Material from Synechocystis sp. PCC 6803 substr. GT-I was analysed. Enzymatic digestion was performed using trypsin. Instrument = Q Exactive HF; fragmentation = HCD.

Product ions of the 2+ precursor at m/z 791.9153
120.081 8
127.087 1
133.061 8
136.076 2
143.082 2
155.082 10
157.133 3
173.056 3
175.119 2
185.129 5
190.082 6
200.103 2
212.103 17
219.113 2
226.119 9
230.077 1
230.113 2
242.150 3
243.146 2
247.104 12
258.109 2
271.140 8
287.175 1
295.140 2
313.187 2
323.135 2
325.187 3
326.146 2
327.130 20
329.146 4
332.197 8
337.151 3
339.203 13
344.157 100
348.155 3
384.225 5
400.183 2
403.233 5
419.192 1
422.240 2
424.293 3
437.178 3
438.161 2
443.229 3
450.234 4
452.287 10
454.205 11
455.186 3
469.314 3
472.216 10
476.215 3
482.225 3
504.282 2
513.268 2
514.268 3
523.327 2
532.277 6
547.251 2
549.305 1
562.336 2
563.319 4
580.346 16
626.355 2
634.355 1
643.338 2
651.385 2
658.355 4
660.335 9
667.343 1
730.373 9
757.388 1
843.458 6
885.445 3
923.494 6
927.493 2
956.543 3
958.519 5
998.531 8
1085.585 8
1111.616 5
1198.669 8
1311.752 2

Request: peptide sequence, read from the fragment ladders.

Precursor: m/z 791.9153; charge: 2+; neutral mass: 1581.816 Da.

y series (read from the C-terminus; start 19.018, water plus a proton):
y1 133.061: +114.043 = N
y2 190.082: +57.021 = G
y3 247.104: +57.022 = G
y4 344.157: +97.053 = P
y5 472.216: +128.059 = Q
y? 923.494: +451.278 = a gap that this step does not resolve
Step from the last y ion to MH+: 659.33 = a gap that this step does not resolve

The b ions, taken from the N-terminus, build up from a proton (1.007):
b2 185.129: +184.122 = maybe A + L/I; order not shown
b3 332.197: +147.068 = F
b4 403.233: +71.036 = A
b5 532.277: +129.044 = E
b6 660.335: +128.058 = Q
b7 757.388: +97.053 = P
b8 885.445: +128.057 = Q
b9 998.531: +113.086 = L/I
b10 1111.616: +113.085 = L/I

Result: [gap 184.122]FAEQPQLLQPGGN, incomplete where a mass is shown. Each L may be isoleucine.

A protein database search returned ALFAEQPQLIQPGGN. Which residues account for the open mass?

The gap of 184.122 is AL, calculated 184.121.
The peptide's calculated mass is 1581.815 Da.

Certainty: secure
Matched peaks: {"120.08": "immonium F", "127.09": "internal-PG-CO", "133.06": "y1", "155.08": "internal-PG", "157.13": "a2", "173.06": "y2-NH3", "185.13": "b2", "190.08": "y2", "212.10": "internal-PGG", "219.11": "internal-FA", "226.12": "internal-QP", "230.08": "y3-NH3", "230.11": "internal-EQ-CO", "242.15": "internal-QL", "247.10": "y3", "258.11": "internal-EQ", "326.15": "y4-H2O", "327.13": "y4-NH3", "329.15": "internal-AEQ", "332.20": "b3", "339.20": "internal-PQL", "344.16": "y4", "348.16": "internal-FAE", "403.23": "b4", "452.29": "internal-PQLI", "455.19": "y5-NH3", "472.22": "y5", "476.22": "internal-FAEQ", "504.28": "a5", "514.27": "b5-H2O", "532.28": "b5", "580.35": "internal-PQLIQ", "660.34": "b6", "757.39": "b7", "885.45": "b8", "923.49": "y9", "998.53": "b9", "1111.62": "b10"}